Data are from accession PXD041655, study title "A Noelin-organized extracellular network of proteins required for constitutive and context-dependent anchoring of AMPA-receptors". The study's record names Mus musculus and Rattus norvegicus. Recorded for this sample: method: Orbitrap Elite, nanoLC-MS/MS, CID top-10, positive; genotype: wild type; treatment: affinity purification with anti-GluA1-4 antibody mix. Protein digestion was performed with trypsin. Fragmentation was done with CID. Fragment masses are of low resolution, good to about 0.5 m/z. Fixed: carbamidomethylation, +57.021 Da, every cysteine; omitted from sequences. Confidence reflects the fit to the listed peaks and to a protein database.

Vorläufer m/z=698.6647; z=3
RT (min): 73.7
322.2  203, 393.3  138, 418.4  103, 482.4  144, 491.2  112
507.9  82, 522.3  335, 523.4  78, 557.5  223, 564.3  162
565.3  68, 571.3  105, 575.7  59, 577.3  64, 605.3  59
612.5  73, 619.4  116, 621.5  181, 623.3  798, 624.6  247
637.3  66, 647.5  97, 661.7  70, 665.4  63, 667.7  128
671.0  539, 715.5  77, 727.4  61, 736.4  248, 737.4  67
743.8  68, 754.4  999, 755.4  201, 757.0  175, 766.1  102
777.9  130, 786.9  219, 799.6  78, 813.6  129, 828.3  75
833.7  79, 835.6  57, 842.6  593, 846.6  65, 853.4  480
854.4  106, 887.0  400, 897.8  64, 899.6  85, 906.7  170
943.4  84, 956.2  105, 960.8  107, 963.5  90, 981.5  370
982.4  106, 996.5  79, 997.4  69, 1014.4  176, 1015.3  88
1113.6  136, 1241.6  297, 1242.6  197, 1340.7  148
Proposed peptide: YTS[+27.9949]ALTYDAVQVMTEAFR (0.40) / [+27.9949]-YTSALTYDAVQVMTEAFR (0.30) / YT[+27.9949]SALTYDAVQVMTEAFR (0.20)
Same sequence; the site is what is uncertain.
Neutral mass: 2092.972 Da
Peak identities, assuming the first: y_2 (322.2), y_3 (393.3), y_8²⁺ (491.2), b_9²⁺ (507.9), y_4 (522.3), y_4 iso1 (523.4), b_10²⁺ (557.5), b_5 (564.3), b_5 iso1 (565.3), y_5-H2O (605.3), b_11-H2O²⁺ (612.5), b_11²⁺ (621.5), y_5 (623.3), a_6 (637.3), b_6 (665.4), b_12²⁺ (671.0), y_12²⁺ (715.5), b_13-H2O²⁺ (727.4), b_13²⁺ or y_6-H2O (736.4), y_6 (754.4), y_6 iso1 (755.4), y_13-H2O²⁺ (757.0), y_13²⁺ (766.1), b_14-H2O²⁺ (777.9), b_14²⁺ (786.9), y_14-H2O²⁺ (813.6), b_7 (828.3), y_7-H2O (835.6), b_15-H2O²⁺ (842.6), y_7 (853.4), y_7 iso1 (854.4), b_16²⁺ (887.0), y_16-H2O²⁺ (906.7), b_8 (943.4), b_17²⁺ (960.8), y_8-H2O (963.5), y_8 (981.5), y_8 iso1 (982.4), b_9-H2O (996.5), b_9 (1014.4), b_9 iso1 (1015.3), b_10 (1113.6), b_11 (1241.6), b_11 iso1 (1242.6), b_12 (1340.7)